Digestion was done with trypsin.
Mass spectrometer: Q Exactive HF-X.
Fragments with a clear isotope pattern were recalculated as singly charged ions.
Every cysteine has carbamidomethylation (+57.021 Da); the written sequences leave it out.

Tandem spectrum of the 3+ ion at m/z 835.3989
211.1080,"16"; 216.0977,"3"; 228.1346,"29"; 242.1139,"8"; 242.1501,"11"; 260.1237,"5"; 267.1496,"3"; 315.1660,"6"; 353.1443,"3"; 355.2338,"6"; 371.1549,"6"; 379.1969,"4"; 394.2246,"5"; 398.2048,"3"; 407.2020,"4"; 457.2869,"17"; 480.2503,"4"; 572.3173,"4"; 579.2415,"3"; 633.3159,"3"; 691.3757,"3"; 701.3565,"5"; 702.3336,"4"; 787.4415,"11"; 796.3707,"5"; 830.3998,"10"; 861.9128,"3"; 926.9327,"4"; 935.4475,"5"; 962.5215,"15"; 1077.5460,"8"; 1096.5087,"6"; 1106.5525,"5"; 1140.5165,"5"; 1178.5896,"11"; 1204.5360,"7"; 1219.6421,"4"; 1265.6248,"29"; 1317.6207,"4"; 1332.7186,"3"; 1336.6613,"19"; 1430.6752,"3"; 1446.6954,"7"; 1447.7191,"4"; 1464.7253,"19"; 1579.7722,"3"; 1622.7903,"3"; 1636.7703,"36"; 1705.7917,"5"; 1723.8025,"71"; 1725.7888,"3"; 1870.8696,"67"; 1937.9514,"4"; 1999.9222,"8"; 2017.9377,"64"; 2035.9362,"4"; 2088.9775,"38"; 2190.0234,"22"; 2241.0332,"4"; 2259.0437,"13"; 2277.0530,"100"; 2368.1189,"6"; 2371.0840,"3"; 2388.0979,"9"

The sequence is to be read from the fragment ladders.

Precursor neutral mass is 2503.175 Da (m/z 835.3989, charge state 3+).

Here is the y series, read from the C-terminus and starting from water plus a proton (19.018):
y ion 457.2869: +438.2691 = an unassigned stretch
y ion 572.3173: +115.0304 = D
y ion 701.3565: +129.0392 = E
y ion 830.3998: +129.0433 = E
y ion 962.5215: +132.1217 = K(+4.03)
y ion 1077.5460: +115.0245 = D
y ion 1178.5896: +101.0436 = T
y ion 1265.6248: +87.0352 = S
y ion 1336.6613: +71.0365 = A
y ion 1464.7253: +128.0640 = Q
y ion 1636.7703: +172.0450 = maybe D + G; order not shown
y ion 1723.8025: +87.0322 = S
y ion 1870.8696: +147.0671 = F
y ion 2017.9377: +147.0681 = F
y ion 2088.9775: +71.0398 = A
y ion 2190.0234: +101.0459 = T
y ion 2277.0530: +87.0296 = S
What is left from the last y ion to MH+: 227.13 = maybe A + R, or L/I + N, or Q + V; order not shown

b ions, from the N-terminus, starting at a proton (1.007):
b2 228.1346: +227.1273 = maybe A + R, or L/I + N, or Q + V; order not shown
b3 315.1660: +87.0314 = S

These steps get as far as {227.1273}STAFFS{172.0450}QASTDK[Label:2H(4)]EED{438.2691}, leaving the gaps open.

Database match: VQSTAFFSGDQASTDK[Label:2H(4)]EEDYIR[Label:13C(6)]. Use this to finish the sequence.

The gap of 227.1273 is VQ, calculated 227.127.
The gap of 172.0450 is GD, calculated 172.048.
The gap of 438.2691 is YIR[Label:13C(6)], calculated 438.269.
Its calculated mass is 2503.175 Da, and the precursor gives 2503.175.

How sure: 99%
Explained peaks:
- 2277.0530: y20
- 1723.8025: y15
- 1870.8696: y16
- 2017.9377: y17
- 2088.9775: y18
- 1636.7703: y14
- 228.1346: b2
- 1265.6248: y10
- 2190.0234: y19
- 1336.6613: y11
- 1464.7253: y12
- 457.2869: y3
- 211.1080: b2-17
- 962.5215: y7
- 2259.0437: y20-18
- 1178.5896: y9
- 830.3998: y6
- 2388.0979: y21-17
- 1999.9222: y17-18
- 1077.5460: y8
- 242.1139: int. STA-18
- 315.1660: b3
- 701.3565: y5
- 260.1237: int. STA
- 1705.7917: y15-18
- 572.3173: y4
- 926.9327: y16-18^2+
- 633.3159: y10^2+
- 216.0977: int. QS
- 398.2048: b4-18